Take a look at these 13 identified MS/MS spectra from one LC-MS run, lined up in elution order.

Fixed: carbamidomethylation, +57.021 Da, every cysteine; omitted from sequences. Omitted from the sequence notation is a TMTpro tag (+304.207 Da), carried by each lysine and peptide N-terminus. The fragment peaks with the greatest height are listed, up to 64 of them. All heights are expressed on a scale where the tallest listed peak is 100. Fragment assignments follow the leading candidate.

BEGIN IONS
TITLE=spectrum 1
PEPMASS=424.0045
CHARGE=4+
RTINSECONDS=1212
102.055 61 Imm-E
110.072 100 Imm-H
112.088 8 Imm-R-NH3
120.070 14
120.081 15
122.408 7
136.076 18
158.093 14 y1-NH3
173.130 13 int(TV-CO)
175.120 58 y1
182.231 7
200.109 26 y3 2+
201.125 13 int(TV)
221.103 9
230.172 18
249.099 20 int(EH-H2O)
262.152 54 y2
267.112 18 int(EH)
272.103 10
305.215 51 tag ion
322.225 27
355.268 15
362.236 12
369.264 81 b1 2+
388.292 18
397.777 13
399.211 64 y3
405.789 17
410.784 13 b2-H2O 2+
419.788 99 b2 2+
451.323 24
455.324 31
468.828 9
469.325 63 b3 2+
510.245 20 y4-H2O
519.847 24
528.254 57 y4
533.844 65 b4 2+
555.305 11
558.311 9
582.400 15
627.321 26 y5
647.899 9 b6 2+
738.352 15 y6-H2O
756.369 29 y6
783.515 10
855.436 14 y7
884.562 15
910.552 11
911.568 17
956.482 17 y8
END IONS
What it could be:
1) KTVEVEHSR (confidence 99%)
Modified residues: only the fixed ones | Molecular formula: C61[13C]14H127N17[15N]4O22 | Cleavages seen: 8 of 8 | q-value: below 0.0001 | Species: Mus musculus | Measured neutral mass: 1691.989 Da

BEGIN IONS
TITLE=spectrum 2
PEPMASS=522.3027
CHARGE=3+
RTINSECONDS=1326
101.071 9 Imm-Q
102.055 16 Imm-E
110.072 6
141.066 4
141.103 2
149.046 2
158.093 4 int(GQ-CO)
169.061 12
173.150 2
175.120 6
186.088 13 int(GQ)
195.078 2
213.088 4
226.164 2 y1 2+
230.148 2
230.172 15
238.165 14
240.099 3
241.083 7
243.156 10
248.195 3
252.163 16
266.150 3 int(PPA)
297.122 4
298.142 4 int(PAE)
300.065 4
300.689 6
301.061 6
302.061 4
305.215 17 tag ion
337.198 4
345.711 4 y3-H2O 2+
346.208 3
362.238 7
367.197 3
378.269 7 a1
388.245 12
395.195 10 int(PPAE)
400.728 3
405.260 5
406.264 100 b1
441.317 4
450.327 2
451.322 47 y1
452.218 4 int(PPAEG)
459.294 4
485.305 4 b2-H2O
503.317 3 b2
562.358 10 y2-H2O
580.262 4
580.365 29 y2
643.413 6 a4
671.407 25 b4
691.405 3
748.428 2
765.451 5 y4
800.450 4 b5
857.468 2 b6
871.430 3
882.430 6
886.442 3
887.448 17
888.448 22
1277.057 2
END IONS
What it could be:
1) TPPAEGQEK (confidence 99%)
Modified residues: only the fixed ones | Molecular formula: C56[13C]14H115N13[15N]4O22 | Cleavages seen: 7 of 8 | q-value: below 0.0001 | Species: Mus musculus | Measured neutral mass: 1563.886 Da

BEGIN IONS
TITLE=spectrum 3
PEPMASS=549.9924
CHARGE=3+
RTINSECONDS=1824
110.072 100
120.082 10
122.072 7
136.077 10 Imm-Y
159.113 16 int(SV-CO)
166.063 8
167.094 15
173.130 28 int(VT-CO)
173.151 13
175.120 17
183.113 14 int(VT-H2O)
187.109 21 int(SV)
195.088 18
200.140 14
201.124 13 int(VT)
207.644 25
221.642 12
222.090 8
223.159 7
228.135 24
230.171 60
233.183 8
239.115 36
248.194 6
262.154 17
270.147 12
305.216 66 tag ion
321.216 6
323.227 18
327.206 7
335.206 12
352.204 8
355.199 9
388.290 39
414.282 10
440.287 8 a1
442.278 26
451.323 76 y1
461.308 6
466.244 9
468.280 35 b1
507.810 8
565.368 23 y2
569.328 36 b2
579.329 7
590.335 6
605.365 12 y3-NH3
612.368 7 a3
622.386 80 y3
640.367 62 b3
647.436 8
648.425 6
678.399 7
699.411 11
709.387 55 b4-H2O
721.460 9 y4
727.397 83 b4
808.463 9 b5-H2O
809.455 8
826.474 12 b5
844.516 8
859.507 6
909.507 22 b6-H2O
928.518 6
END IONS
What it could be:
1) YTASVTVGNK (confidence 99%)
Modified residues: only the fixed ones | Molecular formula: C61[13C]14H124N14[15N]4O22 | Cleavages seen: 9 of 9 | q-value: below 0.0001 | Species: Mus musculus | Measured neutral mass: 1646.955 Da

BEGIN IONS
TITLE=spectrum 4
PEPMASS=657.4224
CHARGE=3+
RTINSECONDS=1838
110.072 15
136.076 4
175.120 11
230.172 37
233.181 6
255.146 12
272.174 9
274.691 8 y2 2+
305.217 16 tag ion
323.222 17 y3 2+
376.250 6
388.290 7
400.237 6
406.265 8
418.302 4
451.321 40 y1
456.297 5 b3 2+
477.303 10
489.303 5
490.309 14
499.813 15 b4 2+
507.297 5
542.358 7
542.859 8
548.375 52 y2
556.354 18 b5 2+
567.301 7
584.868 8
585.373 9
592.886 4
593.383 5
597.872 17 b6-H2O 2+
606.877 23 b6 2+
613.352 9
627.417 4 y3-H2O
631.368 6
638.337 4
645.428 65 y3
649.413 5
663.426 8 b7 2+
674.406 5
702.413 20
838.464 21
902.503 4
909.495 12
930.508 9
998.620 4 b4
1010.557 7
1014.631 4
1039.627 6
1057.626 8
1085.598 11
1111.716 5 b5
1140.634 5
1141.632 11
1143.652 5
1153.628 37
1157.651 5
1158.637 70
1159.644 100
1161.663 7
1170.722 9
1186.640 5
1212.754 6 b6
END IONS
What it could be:
1) KSSSLTLPPK (confidence 99%)
Modified residues: only the fixed ones | Molecular formula: C71[13C]21H159N15[15N]6O24 | Cleavages seen: 7 of 9 | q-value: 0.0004 | Species: Mus musculus | Measured neutral mass: 1969.245 Da

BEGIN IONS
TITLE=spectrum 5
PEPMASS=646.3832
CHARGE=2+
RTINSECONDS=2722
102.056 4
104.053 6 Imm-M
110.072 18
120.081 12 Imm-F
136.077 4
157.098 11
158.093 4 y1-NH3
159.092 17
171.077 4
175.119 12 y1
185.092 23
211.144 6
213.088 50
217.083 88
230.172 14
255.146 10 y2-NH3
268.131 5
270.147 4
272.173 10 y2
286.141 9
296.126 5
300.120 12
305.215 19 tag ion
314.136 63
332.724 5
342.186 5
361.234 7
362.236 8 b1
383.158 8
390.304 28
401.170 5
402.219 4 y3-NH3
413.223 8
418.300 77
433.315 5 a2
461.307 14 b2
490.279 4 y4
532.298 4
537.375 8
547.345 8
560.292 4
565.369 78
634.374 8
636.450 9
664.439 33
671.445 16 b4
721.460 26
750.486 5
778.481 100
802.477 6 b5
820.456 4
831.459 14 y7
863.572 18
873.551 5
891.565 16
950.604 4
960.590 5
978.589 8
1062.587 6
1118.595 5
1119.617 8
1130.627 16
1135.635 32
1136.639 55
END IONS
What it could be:
1) GVPLMAFPR (confidence 90%)
Modified residues: only the fixed ones | Molecular formula: C54[13C]7H99N13[15N]2O13S | Cleavages seen: 6 of 8 | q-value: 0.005 | Species: Mus musculus | Measured neutral mass: 1290.752 Da

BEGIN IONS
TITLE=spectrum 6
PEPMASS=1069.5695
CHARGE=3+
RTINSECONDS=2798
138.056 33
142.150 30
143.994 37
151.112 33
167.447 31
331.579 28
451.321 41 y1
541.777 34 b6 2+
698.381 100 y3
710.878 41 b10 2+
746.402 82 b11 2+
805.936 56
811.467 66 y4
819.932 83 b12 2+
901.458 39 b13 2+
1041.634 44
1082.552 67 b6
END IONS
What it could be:
1) EVDRYDAPGIAFYPGQAQLLSCK (confidence 90%)
Modified residues: only the fixed ones | Molecular formula: C132[13C]14H226N32[15N]4O42S | Cleavages seen: 8 of 22 | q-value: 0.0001 | Species: Mus musculus | Measured neutral mass: 3205.687 Da

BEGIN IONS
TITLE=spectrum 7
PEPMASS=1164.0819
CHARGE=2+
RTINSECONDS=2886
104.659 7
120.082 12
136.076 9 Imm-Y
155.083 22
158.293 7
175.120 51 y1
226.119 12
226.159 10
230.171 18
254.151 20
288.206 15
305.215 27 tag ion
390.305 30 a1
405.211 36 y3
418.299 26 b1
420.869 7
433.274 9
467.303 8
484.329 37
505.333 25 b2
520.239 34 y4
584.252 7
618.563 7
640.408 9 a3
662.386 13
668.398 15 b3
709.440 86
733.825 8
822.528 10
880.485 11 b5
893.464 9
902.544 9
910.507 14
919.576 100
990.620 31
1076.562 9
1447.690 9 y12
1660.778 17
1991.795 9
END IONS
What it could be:
1) ISYPDLEEVQTLDDTER (confidence 90%)
Modified residues: only the fixed ones | Molecular formula: C94[13C]7H160N22[15N]2O38 | Cleavages seen: 7 of 16 | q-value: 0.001 | Species: Mus musculus | Measured neutral mass: 2326.149 Da

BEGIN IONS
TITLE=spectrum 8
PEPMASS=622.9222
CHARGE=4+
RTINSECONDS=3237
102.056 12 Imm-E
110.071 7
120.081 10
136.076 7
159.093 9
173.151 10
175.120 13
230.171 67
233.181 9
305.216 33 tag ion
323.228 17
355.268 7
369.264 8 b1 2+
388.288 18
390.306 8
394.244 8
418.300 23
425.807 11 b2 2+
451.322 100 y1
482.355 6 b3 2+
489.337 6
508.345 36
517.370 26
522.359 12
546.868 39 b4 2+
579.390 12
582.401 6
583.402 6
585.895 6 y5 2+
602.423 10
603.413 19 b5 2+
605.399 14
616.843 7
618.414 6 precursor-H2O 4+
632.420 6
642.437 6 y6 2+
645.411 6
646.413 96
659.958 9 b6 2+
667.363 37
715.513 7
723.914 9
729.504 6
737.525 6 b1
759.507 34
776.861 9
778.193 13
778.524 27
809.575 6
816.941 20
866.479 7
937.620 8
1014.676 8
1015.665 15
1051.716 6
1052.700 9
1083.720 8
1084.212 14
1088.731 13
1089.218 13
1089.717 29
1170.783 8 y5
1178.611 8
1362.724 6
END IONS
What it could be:
1) KILEIISSLKK (confidence 99%)
Modified residues: only the fixed ones | Molecular formula: C91[13C]28H210N18[15N]8O28 | Cleavages seen: 7 of 10 | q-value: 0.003 | Species: Mus musculus | Measured neutral mass: 2487.660 Da

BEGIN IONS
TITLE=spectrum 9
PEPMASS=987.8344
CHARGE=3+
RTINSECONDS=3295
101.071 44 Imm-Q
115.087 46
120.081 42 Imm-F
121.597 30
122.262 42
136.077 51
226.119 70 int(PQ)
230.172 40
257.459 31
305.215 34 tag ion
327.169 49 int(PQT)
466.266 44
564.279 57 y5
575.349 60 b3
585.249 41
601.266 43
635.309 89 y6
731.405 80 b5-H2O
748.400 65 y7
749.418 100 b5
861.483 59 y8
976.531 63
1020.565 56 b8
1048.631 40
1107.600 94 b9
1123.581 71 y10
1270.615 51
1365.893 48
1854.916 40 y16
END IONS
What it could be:
1) AAQSSVTASPQTEEFFDLIASSQSR (confidence 90%)
Modified residues: only the fixed ones | Molecular formula: C121[13C]7H202N32[15N]2O46 | Cleavages seen: 9 of 24 | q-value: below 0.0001 | Species: Mus musculus | Measured neutral mass: 2960.481 Da

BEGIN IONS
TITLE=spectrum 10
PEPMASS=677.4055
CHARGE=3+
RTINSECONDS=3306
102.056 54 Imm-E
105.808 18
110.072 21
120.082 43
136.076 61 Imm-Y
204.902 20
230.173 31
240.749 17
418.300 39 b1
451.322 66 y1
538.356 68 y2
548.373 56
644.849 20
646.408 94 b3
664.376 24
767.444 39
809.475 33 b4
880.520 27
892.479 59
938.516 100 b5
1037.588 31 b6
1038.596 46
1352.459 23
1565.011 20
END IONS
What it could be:
1) ILDYEVILTQSK (confidence 90%)
Modified residues: only the fixed ones | Molecular formula: C81[13C]14H158N16[15N]4O27 | Cleavages seen: 7 of 11 | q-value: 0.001 | Species: Mus musculus | Measured neutral mass: 2029.195 Da

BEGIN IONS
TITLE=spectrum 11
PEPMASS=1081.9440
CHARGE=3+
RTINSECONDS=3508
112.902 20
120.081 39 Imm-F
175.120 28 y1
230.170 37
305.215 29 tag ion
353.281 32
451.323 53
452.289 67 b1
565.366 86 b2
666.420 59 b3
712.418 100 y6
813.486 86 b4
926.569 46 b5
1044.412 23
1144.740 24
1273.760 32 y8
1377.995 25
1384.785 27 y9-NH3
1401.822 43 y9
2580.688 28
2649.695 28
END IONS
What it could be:
1) FLTFLQDGEVQFLQEKPAQQLR (confidence 90%)
Modified residues: only the fixed ones | Molecular formula: C137[13C]14H237N33[15N]4O41 | Cleavages seen: 9 of 21 | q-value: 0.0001 | Measured neutral mass: 3242.810 Da

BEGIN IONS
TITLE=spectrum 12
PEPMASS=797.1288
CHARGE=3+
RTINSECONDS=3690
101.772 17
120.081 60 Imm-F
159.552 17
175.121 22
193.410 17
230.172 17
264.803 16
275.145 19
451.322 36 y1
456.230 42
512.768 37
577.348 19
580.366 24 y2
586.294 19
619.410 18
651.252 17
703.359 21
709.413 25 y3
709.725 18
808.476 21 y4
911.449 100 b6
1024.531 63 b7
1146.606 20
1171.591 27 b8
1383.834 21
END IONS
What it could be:
1) SSPYDGLFIALLVEEK (confidence 90%)
Modified residues: only the fixed ones | Molecular formula: C99[13C]14H179N19[15N]4O32 | Cleavages seen: 7 of 15 | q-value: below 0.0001 | Species: Mus musculus | Measured neutral mass: 2388.365 Da

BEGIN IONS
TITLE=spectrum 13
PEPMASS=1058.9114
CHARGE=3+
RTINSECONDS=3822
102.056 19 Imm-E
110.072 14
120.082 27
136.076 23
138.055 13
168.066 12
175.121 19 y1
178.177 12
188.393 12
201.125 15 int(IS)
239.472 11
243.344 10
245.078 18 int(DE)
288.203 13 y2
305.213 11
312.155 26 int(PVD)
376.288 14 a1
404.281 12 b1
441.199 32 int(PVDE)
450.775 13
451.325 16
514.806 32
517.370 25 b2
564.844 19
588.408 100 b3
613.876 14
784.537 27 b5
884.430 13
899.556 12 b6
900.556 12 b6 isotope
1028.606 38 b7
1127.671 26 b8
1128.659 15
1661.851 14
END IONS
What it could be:
1) VIAPVDEVVISILSSNEVQSGSEMVLR (confidence 90%)
Modified residues: only the fixed ones | Molecular formula: C132[13C]7H237N33[15N]2O46S | Cleavages seen: 9 of 26 | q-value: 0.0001 | Species: Mus musculus | Measured neutral mass: 3173.712 Da

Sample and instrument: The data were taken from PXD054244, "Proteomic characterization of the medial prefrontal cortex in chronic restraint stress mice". In terms of species, the sample is from Mus musculus. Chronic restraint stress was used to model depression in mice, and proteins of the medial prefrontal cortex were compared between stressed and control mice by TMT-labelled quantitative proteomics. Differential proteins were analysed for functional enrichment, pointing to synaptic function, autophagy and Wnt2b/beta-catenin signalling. Experimental condition: material: medial prefrontal cortex. Cleavage enzyme: trypsin. The experiment used Orbitrap Fusion Lumos as its mass spectrometer.